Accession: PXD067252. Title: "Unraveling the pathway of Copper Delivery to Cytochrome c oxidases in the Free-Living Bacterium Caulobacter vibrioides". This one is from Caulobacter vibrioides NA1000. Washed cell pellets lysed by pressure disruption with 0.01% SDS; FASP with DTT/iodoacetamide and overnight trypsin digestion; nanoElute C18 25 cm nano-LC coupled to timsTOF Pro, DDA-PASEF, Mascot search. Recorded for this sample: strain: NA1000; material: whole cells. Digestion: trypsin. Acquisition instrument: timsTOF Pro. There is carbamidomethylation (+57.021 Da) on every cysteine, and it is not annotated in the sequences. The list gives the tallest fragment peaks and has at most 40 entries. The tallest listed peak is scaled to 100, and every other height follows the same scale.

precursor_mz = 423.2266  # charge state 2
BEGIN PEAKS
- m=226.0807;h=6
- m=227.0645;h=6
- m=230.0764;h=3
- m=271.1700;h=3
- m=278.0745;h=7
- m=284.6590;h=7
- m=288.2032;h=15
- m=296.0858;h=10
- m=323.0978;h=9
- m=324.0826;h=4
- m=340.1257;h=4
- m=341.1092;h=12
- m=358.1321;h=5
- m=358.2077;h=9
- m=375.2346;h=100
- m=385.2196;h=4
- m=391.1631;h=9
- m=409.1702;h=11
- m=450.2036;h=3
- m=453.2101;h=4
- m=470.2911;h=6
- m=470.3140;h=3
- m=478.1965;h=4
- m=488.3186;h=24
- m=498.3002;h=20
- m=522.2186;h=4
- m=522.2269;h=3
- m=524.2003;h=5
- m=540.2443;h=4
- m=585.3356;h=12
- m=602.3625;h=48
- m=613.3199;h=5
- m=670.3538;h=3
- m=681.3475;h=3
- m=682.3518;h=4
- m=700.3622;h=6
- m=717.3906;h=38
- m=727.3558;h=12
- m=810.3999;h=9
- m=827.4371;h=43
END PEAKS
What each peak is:
226.08,b2-18
227.06,b2-17
230.08,internal-DN
288.20,y2
340.13,b3-18
341.11,b3-17
358.13,b3
358.21,y3-17
375.23,y3
453.21,b4-18
488.32,y4
540.24,b5-18
585.34,y5-17
602.36,y5
700.36,y6-17
717.39,y6
Possible identities:
* QDNISLR (0.99)
Mods: none
Formula: C34H60N12O13
Precursor error: -1.9 ppm
Share of listed intensity explained: 61%
Source protein: TonB-dependent receptor (CCNA_01859, A0A0H3C8C8)
Residues: 360-366
Precursor neutral mass: 844.439 Da